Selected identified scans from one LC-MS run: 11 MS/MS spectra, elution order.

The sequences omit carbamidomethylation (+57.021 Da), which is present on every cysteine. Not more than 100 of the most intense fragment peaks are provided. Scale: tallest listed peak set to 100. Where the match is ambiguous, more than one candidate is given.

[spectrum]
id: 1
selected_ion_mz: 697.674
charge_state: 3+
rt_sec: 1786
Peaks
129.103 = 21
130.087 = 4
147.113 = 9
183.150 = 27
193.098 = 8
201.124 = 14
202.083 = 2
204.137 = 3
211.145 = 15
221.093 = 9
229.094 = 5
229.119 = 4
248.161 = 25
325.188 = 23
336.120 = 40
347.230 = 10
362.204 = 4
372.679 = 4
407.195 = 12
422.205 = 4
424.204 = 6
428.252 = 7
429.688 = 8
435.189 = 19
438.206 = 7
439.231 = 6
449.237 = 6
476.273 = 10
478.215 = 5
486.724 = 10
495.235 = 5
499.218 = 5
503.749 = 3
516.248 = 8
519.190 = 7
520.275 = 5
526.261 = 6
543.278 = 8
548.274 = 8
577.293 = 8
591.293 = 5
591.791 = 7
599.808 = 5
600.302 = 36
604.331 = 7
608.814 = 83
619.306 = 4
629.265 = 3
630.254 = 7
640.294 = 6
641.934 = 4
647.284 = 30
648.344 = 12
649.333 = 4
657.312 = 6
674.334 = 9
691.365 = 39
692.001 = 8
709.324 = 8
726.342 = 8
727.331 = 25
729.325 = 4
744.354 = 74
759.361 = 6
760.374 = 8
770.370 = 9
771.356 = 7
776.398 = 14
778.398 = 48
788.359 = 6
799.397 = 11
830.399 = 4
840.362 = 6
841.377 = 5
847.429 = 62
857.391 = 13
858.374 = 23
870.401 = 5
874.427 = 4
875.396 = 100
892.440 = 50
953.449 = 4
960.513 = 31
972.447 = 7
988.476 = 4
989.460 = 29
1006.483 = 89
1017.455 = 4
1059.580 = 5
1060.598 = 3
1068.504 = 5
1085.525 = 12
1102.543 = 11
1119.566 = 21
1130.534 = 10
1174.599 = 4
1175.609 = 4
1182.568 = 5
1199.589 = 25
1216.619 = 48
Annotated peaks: 147.113 -> y1 +K, 248.161 -> y2 +T, 347.230 -> y3 +V, 476.273 -> y4 +E, 604.331 -> y5 +Q, 691.365 -> y6 +S, 778.398 -> y7 +S, 892.440 -> y8 +N, 1006.483 -> y9 +N, 503.749 -> y9++, 1119.566 -> y10 +L, 1216.619 -> y11 +P, 608.814 -> y11++, 674.334 -> y12++ +M, 229.119 -> b2 +DL, 428.252 -> b4 +KA, 543.278 -> b5 +D, 744.354 -> b7 +SN, 372.679 -> b7++, 875.396 -> b8 +M, 972.447 -> b9 +P, 486.724 -> b9++, 1085.525 -> b10 +L, 657.312 -> b12++ +NN, 129.103 -> y1-H2O, 130.087 -> y1-NH3, 874.427 -> y8-H2O, 989.460 -> y9-NH3, 495.235 -> y9-NH3++, 1102.543 -> y10-NH3, 599.808 -> y11-H2O++, 600.302 -> y11-NH3++, 726.342 -> b7-H2O, 727.331 -> b7-NH3, 857.391 -> b8-H2O, 858.374 -> b8-NH3, 429.688 -> b8-NH3++, 478.215 -> b9-NH3++, 1068.504 -> b10-NH3, 201.124 -> a2, 692.001 -> p-NH3+++, 183.150 -> PL-CO internal, 202.083 -> SN internal, 211.145 -> PL internal, 229.094 -> NN internal, 325.188 -> PLN internal, 439.231 -> PLNN internal, 526.261 -> PLNNS internal
Candidate: DLKADSNMPLNNSSQEVTK
Match confidence: 0.99

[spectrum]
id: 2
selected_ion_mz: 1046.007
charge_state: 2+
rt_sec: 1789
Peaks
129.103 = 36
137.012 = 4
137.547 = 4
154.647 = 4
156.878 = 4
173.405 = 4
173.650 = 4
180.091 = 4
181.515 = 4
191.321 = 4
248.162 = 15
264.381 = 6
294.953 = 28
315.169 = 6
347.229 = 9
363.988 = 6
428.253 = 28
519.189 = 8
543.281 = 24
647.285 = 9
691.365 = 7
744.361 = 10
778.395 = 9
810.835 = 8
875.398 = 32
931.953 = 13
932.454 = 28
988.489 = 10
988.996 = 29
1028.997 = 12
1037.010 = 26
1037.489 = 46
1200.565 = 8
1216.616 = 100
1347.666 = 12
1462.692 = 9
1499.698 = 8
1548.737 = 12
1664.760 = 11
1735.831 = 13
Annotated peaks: 248.162 -> y2 +TK, 347.229 -> y3 +V, 691.365 -> y6 +SQE, 778.395 -> y7 +S, 1216.616 -> y11, 1347.666 -> y12 +M, 1548.737 -> y14 +SN, 931.953 -> y17++ +KAD, 988.489 -> y18++ +L, 428.253 -> b4, 543.281 -> b5 +D, 744.361 -> b7 +SN, 875.398 -> b8 +M, 129.103 -> y1-H2O, 1037.010 -> p-H2O++, 1037.489 -> p-NH3++, 315.169 -> KAD internal, 932.454 -> y17++ M+1
Candidate: DLKADSNMPLNNSSQEVTK
Match confidence: 0.99

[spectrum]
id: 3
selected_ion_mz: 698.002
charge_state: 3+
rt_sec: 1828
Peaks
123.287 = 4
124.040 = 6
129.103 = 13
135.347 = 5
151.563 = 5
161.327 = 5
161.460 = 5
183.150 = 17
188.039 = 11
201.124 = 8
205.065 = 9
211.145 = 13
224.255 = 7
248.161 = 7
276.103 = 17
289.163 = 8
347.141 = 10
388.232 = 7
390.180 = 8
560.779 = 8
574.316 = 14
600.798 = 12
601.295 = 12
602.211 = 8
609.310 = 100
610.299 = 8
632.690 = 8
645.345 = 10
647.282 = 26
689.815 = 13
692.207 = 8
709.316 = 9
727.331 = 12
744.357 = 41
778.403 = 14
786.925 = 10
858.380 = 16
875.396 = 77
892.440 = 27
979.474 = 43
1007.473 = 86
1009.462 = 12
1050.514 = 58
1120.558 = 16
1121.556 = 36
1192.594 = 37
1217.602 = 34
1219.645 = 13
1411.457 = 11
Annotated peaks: 248.161 -> y2 +TK, 778.403 -> y7, 892.440 -> y8 +N, 1007.473 -> y9 +N(+0.98), 1120.558 -> y10 +L, 560.779 -> y10++, 1217.602 -> y11 +P, 609.310 -> y11++, 744.357 -> b7, 875.396 -> b8 +M, 129.103 -> y1-H2O, 600.798 -> y11-NH3++, 727.331 -> b7-NH3, 858.380 -> b8-NH3, 201.124 -> a2, 183.150 -> PL-CO internal, 211.145 -> PL internal, 601.295 -> y11-NH3++ M+1
Candidate: DLKADSNMPLN(+0.98)NSSQEVTK
Match confidence: 0.85
Could also be: anything else 0.15

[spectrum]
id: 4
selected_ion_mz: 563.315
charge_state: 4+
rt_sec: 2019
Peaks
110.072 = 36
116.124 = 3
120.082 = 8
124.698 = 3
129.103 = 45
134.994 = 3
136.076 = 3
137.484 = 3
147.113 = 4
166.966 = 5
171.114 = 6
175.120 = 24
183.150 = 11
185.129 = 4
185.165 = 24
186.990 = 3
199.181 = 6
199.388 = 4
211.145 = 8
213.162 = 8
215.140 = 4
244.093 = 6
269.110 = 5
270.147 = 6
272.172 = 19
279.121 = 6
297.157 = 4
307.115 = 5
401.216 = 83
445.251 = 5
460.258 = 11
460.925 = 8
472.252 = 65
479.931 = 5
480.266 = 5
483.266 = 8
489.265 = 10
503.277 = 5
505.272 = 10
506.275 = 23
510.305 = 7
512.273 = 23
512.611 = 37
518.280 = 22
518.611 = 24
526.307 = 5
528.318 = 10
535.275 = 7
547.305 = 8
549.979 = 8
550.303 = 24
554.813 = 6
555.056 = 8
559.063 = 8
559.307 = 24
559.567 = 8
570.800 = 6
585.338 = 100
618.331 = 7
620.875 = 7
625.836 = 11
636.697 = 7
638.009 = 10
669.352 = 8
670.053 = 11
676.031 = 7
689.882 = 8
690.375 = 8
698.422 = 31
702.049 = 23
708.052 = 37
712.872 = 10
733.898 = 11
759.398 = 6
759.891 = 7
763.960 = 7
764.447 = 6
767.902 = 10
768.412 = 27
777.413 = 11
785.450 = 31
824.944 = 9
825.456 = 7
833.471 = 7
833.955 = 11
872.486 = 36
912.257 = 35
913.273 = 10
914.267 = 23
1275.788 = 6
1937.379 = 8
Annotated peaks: 175.120 -> y1 +R, 401.216 -> y3 +PE, 472.252 -> y4 +A, 585.338 -> y5 +L, 698.422 -> y6 +I, 785.450 -> y7 +S, 872.486 -> y8 +S, 505.272 -> y9++ +H, 570.800 -> y10++ +M, 733.898 -> y13++ +NVL, 638.009 -> y17+++, 708.052 -> y19+++ +PL, 689.882 -> b12++, 460.258 -> b12+++, 489.265 -> b13+++ +S, 518.280 -> b14+++ +S, 618.331 -> y11-H2O++, 767.902 -> b14-H2O++, 824.944 -> b15-NH3++, 559.063 -> p-NH3++++, 183.150 -> PL-CO internal, 185.129 -> LA internal, 185.165 -> VL-CO internal, 211.145 -> PL internal, 213.162 -> VL internal, 215.140 -> LT internal, 244.093 -> EN internal, 269.110 -> MH internal, 110.072 -> immonium H, 518.611 -> b14+++ M+1
Candidate: KPLTSKENVLMHSSILAPER
Match confidence: 0.99

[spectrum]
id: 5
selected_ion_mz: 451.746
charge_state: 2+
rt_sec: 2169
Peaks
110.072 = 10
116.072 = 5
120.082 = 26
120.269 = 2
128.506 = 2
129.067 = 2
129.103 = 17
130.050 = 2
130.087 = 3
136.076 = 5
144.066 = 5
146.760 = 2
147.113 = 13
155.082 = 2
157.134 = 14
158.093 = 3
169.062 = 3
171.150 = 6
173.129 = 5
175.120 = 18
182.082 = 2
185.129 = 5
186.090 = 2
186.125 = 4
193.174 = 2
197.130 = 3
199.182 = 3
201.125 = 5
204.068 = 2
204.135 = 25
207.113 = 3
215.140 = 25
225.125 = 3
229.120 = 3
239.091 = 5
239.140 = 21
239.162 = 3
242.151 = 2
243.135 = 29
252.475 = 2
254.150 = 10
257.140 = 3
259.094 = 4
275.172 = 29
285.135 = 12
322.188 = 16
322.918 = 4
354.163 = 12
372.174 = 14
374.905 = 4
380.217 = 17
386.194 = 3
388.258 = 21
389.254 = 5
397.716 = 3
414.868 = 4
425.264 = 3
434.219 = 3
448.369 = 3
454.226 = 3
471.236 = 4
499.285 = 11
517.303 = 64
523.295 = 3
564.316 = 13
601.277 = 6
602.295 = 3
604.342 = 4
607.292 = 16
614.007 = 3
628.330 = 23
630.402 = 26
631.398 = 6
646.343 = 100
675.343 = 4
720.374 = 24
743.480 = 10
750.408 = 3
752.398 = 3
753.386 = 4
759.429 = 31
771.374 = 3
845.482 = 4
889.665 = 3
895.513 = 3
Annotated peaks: 147.113 -> y1 +K, 204.135 -> y2 +G, 275.172 -> y3 +A, 388.258 -> y4 +L, 517.303 -> y5 +E, 646.343 -> y6 +E, 759.429 -> y7 +I, 380.217 -> y7++, 144.066 -> b1 +(+42.01)-T, 386.194 -> b3 +IE, 129.103 -> y1-H2O, 130.087 -> y1-NH3, 186.125 -> y2-H2O, 499.285 -> y5-H2O, 239.140 -> b2-H2O, 116.072 -> a1, 129.067 -> AG internal, 157.134 -> LA-CO internal, 185.129 -> LA internal, 215.140 -> IE-CO internal, 225.125 -> IE-H2O internal, 242.151 -> LAG internal, 243.135 -> IE internal, 259.094 -> EE internal
Candidate: (+42.01)-TIEELAGK
Match confidence: 0.99

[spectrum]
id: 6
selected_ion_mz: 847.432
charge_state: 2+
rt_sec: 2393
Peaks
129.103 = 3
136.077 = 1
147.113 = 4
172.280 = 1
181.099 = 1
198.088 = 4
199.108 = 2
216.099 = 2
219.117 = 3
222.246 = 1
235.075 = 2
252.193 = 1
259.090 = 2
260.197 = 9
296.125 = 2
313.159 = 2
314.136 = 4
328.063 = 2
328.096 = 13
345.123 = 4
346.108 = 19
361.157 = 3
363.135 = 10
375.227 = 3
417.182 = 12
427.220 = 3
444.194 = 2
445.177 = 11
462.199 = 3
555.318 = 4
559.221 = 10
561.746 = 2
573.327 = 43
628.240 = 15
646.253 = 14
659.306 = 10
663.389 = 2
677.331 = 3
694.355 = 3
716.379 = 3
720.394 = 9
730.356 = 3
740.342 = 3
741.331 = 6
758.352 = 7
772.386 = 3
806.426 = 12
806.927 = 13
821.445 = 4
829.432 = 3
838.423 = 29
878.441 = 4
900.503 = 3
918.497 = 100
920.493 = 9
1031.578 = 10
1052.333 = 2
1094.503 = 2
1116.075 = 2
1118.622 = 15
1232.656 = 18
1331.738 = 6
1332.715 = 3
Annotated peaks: 147.113 -> y1 +K, 260.197 -> y2 +I, 375.227 -> y3 +D, 573.327 -> y5 +PT, 720.394 -> y6 +F, 821.445 -> y7 +T, 918.497 -> y8 +P, 1031.578 -> y9 +L, 1118.622 -> y10 +S, 1232.656 -> y11 +N, 1331.738 -> y12 +V, 216.099 -> b2 +QS, 363.135 -> b3 +M(+15.99), 462.199 -> b4 +V, 129.103 -> y1-H2O, 555.318 -> y5-H2O, 198.088 -> b2-H2O, 345.123 -> b3-H2O, 346.108 -> b3-NH3, 444.194 -> b4-H2O, 445.177 -> b4-NH3, 559.221 -> b5-NH3, 646.253 -> b6-NH3, 758.352 -> b7-H2O, 838.423 -> p-H2O++, 181.099 -> PT-H2O internal, 199.108 -> PT internal, 235.075 -> SM(+15.99) internal, 296.125 -> PTD-H2O internal, 314.136 -> PTD internal, 361.157 -> M(+15.99)VN internal, 427.220 -> PTDI internal, 659.306 -> PTFPTD internal
Candidate: QSM(+15.99)VNSLPTFPTDIK
Match confidence: 0.99

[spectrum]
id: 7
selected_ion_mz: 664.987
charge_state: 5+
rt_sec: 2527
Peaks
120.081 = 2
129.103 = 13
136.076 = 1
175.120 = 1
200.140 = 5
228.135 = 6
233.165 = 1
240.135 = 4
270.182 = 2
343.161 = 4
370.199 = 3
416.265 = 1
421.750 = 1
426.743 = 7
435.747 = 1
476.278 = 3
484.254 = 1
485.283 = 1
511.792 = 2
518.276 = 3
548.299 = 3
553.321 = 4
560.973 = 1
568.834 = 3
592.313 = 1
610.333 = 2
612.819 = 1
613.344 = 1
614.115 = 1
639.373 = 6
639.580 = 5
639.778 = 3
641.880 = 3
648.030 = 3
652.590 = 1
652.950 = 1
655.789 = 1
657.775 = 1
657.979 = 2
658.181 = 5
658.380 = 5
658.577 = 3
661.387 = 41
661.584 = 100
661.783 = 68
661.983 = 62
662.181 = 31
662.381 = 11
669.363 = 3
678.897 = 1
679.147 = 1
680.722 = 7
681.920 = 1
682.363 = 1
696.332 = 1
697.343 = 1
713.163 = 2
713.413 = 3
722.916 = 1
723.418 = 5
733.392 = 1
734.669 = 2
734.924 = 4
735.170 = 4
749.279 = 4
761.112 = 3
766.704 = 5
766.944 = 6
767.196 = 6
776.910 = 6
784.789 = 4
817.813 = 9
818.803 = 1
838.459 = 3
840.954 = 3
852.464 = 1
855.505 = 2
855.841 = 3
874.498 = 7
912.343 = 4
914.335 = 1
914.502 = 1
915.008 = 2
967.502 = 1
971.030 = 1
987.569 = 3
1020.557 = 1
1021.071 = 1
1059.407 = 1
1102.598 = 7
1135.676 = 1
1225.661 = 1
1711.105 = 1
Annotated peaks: 175.120 -> y1 +R, 416.265 -> y3 +QL, 553.321 -> y4 +H, 682.363 -> y5 +E, 838.459 -> y7 +GV, 967.502 -> y8 +E, 484.254 -> y8++, 548.299 -> y9++ +K, 612.819 -> y10++ +E, 669.363 -> y11++ +I, 733.392 -> y12++ +Q, 776.910 -> y13++ +S, 518.276 -> y13+++, 840.954 -> y14++ +K, 560.973 -> y14+++, 914.502 -> y15++ +F, 971.030 -> y16++ +L, 1020.557 -> y17++ +V, 680.722 -> y17+++, 723.418 -> y18+++ +K, 761.112 -> y19+++ +L, 784.789 -> y20+++ +A, 817.813 -> y21+++ +V, 855.505 -> y22+++ +I, 610.333 -> b5, 435.747 -> b7++ +FI, 485.283 -> b8++ +V, 240.135 -> b2-H2O, 228.135 -> b4-H2O++, 592.313 -> b5-H2O, 370.199 -> b6-H2O++, 852.464 -> b7-H2O, 426.743 -> b7-H2O++, 476.278 -> b8-H2O++, 511.792 -> b9-H2O++, 1135.676 -> b10-H2O, 568.834 -> b10-NH3++, 681.920 -> b12-H2O++, 661.387 -> p-H2O^5, 661.584 -> p-NH3^5, 120.081 -> immonium F, 661.783 -> p-NH3^5 M+1, 661.983 -> p-NH3^5 M+2, 662.181 -> p-NH3^5 M+3, 855.841 -> y22+++ M+1, 915.008 -> y15++ M+1
Candidate: EKKSHFIVALKVLFKSQIEKEGVEHQLR
Match confidence: 0.99

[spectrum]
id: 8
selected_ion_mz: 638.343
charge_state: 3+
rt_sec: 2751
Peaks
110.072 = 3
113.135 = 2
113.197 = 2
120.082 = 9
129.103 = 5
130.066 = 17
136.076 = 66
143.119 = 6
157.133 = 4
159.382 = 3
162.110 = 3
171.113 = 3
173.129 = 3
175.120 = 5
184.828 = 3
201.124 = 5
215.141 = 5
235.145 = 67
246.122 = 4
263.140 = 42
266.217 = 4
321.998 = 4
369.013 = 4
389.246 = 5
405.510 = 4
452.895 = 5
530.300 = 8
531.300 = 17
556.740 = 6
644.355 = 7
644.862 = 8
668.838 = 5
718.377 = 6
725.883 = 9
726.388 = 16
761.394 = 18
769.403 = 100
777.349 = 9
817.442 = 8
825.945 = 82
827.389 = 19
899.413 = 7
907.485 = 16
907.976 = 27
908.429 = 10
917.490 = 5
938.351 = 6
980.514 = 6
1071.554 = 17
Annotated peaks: 175.120 -> y1 +R, 530.300 -> y8++, 644.355 -> y10++ +LD, 725.883 -> y11++ +Y, 769.403 -> y12++ +S, 825.945 -> y13++ +I, 907.485 -> y14++ +Y, 263.140 -> b2 +VY, 235.145 -> a2, 173.129 -> IS-CO internal, 201.124 -> IS internal, 110.072 -> immonium H, 120.082 -> immonium F, 136.076 -> immonium Y, 644.862 -> y10++ M+1
Candidate: VYISYLDSIHFFRPR
Match confidence: 0.99

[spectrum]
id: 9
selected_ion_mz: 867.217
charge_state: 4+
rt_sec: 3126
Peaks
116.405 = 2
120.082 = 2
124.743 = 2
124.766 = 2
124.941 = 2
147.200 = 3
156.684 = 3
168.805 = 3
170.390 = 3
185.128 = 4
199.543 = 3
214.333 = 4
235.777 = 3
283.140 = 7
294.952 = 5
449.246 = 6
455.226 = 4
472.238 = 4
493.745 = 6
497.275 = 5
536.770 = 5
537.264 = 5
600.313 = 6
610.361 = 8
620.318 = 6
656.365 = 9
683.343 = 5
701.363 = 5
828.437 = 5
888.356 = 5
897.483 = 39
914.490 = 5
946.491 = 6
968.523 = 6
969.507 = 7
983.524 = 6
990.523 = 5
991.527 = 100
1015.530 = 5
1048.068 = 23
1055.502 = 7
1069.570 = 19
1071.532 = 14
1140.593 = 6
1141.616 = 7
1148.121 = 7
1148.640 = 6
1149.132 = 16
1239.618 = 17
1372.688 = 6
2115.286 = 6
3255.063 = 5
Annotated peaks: 600.313 -> y6, 701.363 -> y7 +T, 897.483 -> y9 +PV, 449.246 -> y9++, 968.523 -> y10 +A, 1069.570 -> y11 +T, 1140.593 -> y12 +A, 1372.688 -> y14 +TM, 914.490 -> y18++, 991.527 -> y20++ +PG, 1048.068 -> y21++ +L, 1148.121 -> y23++ +SI, 185.128 -> b2 +IA, 656.365 -> b7, 828.437 -> b9 +TA, 1071.532 -> b11 +EN, 683.343 -> y7-H2O, 1239.618 -> b13-H2O, 283.140 -> PGQ internal, 497.275 -> PGQTL internal, 610.361 -> PGQTLL internal
Candidate: IAPSSSITAENVSILPGQTLLTMATAPVTGTTGHK isolated at M+1
Match confidence: 0.90

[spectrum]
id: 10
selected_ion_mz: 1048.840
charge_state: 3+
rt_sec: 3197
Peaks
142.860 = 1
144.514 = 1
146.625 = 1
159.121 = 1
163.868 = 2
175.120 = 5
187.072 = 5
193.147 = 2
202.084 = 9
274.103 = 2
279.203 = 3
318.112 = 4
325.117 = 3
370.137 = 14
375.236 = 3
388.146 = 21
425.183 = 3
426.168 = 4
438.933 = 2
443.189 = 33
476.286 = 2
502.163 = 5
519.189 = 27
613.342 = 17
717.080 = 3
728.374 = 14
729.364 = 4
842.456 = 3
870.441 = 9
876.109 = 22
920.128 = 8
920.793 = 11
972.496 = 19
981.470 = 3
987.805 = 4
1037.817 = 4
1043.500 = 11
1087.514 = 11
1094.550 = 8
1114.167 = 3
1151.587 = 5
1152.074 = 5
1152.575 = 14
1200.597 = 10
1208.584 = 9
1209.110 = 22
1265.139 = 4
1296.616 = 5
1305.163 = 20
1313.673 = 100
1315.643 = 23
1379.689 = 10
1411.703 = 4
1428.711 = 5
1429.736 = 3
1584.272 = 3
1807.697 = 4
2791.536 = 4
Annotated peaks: 175.120 -> y1 +R, 375.236 -> y3 +SI, 476.286 -> y4 +T, 613.342 -> y5 +H, 728.374 -> y6 +D, 972.496 -> y8 +MI, 1087.514 -> y9 +D, 1200.597 -> y10 +L, 1313.673 -> y11 +L, 1428.711 -> y12 +D, 1094.550 -> y19++, 1151.587 -> y20++ +N, 1208.584 -> y21++ +N, 1265.139 -> y22++ +L, 187.072 -> b2 +AD, 274.103 -> b3 +S, 388.146 -> b4 +N, 519.189 -> b5 +M, 1411.703 -> y12-NH3, 1305.163 -> y23-NH3++, 370.137 -> b4-H2O, 502.163 -> b5-NH3, 202.084 -> SN internal
Candidate: ADSNMPLNNSSQEVTKDLLDMIDHTSIR
Match confidence: 0.99

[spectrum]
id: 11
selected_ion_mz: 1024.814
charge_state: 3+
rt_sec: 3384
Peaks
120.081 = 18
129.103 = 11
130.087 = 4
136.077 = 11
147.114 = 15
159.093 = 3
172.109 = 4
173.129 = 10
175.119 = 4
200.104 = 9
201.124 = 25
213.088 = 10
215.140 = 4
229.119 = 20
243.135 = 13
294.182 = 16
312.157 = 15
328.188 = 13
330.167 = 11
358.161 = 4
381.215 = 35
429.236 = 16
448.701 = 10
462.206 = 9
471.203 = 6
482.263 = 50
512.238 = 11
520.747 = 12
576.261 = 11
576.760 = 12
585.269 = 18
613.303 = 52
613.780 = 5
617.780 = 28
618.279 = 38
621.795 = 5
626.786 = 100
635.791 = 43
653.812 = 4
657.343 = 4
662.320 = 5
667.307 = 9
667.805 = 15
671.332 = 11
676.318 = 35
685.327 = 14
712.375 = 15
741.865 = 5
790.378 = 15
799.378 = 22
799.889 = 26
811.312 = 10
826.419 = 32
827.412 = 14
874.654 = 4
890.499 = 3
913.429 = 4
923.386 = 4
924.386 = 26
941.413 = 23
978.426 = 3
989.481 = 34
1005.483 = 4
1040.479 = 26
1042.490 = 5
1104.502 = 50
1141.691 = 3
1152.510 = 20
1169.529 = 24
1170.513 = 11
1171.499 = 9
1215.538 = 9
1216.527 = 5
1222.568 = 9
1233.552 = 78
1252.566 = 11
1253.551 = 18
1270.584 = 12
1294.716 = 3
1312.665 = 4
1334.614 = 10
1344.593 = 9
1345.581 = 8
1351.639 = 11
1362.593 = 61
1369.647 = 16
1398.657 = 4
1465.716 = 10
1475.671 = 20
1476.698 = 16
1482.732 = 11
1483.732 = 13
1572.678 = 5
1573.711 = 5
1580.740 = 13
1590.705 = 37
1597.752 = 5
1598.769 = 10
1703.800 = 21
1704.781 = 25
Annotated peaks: 147.114 -> y1 +K, 294.182 -> y2 +F, 381.215 -> y3 +S, 482.263 -> y4 +T, 613.303 -> y5 +M, 712.375 -> y6 +V, 826.419 -> y7 +N, 989.481 -> y8 +Y, 1104.502 -> y9 +D, 1233.552 -> y10 +E, 1362.593 -> y11 +E, 1475.671 -> y12 +L, 1590.705 -> y13 +D, 1703.800 -> y14 +L, 200.104 -> b2 +QA, 462.206 -> b4 +FD, 941.413 -> b8, 471.203 -> b8++, 1040.479 -> b9 +V, 520.747 -> b9++, 1169.529 -> b10 +E, 585.269 -> b10++, 1270.584 -> b11 +T, 635.791 -> b11++, 1369.647 -> b12 +V, 685.327 -> b12++, 1482.732 -> b13 +L, 741.865 -> b13++, 1597.752 -> b14 +D, 799.378 -> b14++, 1042.490 -> b18++, 129.103 -> y1-H2O, 130.087 -> y1-NH3, 1215.538 -> y10-H2O, 1216.527 -> y10-NH3, 1344.593 -> y11-H2O, 1345.581 -> y11-NH3, 1572.678 -> y13-H2O, 811.312 -> b7-NH3, 924.386 -> b8-NH3, 512.238 -> b9-NH3++, 1152.510 -> b10-NH3, 576.261 -> b10-H2O++, 576.760 -> b10-NH3++, 1252.566 -> b11-H2O, 1253.551 -> b11-NH3, 626.786 -> b11-H2O++, 1351.639 -> b12-H2O, 676.318 -> b12-H2O++, 1465.716 -> b13-NH3, 1580.740 -> b14-NH3, 790.378 -> b14-H2O++, 172.109 -> a2, 173.129 -> TV-CO internal, 201.124 -> TV internal, 215.140 -> LE-CO internal, 229.119 -> VE internal, 243.135 -> LE internal, 312.157 -> VET-H2O internal, 328.188 -> VLD internal, 330.167 -> VET internal, 358.161 -> DLE internal, 429.236 -> VETV internal, 120.081 -> immonium F, 136.077 -> immonium Y, 1483.732 -> b13 M+1
Candidate: QAFDDHNIVETVLDLEEDYNVMTSFK
Match confidence: 0.99

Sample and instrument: Biological source: Homo sapiens. Protease for the digest: trypsin. Frag. method: HCD.